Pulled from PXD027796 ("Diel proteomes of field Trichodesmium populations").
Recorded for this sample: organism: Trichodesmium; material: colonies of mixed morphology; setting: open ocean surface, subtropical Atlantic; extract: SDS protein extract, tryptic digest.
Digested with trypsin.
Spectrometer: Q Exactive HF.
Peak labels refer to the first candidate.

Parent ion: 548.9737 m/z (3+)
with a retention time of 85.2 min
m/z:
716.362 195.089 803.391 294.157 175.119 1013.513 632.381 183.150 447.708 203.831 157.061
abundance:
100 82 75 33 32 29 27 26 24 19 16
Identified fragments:
175.119	y1 +R
716.362	y6
803.391	y7 +S
1013.513	y9 +PL
195.089	b2 +GH
294.157	b3 +V
632.381	b6 +KPL
Peptide matches:
1) GHVKPLPLSPSEVER [90%]
PTMs: none | Calculated mass: 1643.8995 Da | Precursor error: -0.1 ppm | Intensity explained: 82% | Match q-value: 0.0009